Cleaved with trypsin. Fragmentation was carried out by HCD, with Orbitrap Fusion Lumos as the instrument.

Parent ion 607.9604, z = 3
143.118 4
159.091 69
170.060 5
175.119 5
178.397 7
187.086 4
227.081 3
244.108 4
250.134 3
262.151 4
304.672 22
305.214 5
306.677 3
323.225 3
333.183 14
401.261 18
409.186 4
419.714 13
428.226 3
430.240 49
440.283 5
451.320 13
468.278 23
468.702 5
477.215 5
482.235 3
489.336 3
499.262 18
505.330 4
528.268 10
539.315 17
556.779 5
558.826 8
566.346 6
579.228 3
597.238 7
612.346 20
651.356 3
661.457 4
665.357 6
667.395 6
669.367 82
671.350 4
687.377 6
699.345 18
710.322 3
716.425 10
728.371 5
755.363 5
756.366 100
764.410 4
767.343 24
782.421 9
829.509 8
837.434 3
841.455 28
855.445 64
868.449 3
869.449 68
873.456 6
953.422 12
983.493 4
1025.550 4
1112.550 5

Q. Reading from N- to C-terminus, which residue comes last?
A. Arginine, symbol R.

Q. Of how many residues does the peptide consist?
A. 13 residues in total.

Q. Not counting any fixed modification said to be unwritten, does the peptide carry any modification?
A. Yes, it is modified: a TMTpro tag on the N-terminus, carbamidomethylation on C3 and phosphorylation on S9.

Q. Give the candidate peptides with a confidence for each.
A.
* [TMTpro]-YAC[Carbamidomethyl]GLWGLS[Phospho]PASR | 99%

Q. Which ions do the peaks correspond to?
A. immonium W (159.091); y1 (175.119); internal-WG (244.108); y5-H3PO4 2+ (250.134); y2 (262.151); whole tag (305.214); y6-H3PO4 2+ (306.677); y8-H3PO4 2+ (428.226); y4 (430.240); a1 (440.283); b1 (468.278); y8-NH3 2+ (468.702); y8 2+ (477.215); y5-H3PO4 (499.262); b2 (539.315); y5-H2O (579.228); y5 (597.238); y6-H3PO4 (612.346); y7-H3PO4 (669.367); a3 (671.350); b3 (699.345); y6 (710.322); a4 (728.371); b4 (756.366); y7 (767.343); a5 (841.455); y8-H3PO4 (855.445); b5 (869.449); y8 (953.422); y10-H3PO4 (1025.550); b7 (1112.550)